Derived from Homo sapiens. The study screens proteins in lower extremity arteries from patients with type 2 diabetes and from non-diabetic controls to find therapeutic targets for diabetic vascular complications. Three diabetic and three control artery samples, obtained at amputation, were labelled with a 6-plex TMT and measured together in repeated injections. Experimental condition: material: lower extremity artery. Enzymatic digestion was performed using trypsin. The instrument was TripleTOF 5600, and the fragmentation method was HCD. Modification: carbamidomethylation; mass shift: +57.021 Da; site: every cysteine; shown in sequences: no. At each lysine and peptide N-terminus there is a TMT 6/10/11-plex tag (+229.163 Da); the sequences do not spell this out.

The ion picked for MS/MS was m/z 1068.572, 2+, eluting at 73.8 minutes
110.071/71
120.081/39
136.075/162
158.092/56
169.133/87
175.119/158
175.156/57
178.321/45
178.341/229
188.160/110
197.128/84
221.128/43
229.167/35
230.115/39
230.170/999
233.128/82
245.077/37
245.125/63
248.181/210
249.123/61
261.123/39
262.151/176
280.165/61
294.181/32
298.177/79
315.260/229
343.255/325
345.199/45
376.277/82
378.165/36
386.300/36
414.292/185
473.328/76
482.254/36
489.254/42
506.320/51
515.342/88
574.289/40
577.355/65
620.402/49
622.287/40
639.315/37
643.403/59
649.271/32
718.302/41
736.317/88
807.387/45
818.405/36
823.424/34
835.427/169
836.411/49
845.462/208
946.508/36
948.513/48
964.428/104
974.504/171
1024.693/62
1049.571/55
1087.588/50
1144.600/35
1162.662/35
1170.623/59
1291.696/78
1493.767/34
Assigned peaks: imm(F) = 120.08; y1-NH3 = 158.09; internal PV-CO = 169.13; y1 = 175.12; internal PV = 197.13; internal TF-CO = 221.13; internal TQ = 230.12; whole tag = 230.17; internal N[Deamidated]E = 245.08; y2-NH3 = 245.13; internal TF = 249.12; y2 = 262.15; internal PVT-H2O = 280.17; internal PVT = 298.18; a1 = 315.26; b1 = 343.26; internal TFE = 378.17; a2 = 386.30; b2 = 414.29; b3 = 515.34; internal PVTFE = 574.29; y5-NH3 = 622.29; y5 = 639.32; b4 = 643.40; y7-NH3 = 818.41; y7 = 835.43; b6 = 845.46; a7 = 946.51; y8 = 948.51; b7 = 974.50; y9 = 1049.57; b8 = 1087.59; y10 = 1162.66; b9-H2O = 1170.62; y11 = 1291.70; y13 = 1493.77
Proposed sequence: LATQSN[Deamidated]EITIPVTFESR
Match confidence: 0.98
Lower-ranked matches: nothing close
PTMs: deamidation on N6; Monoisotopic mass: 2135.1313 Da; Cleavages seen: 12 of 16; Taxon: Homo sapiens; Precursor neutral mass: 2135.129 Da; Order not shown by the fragments: S5-N6, P11-V12, T13-E15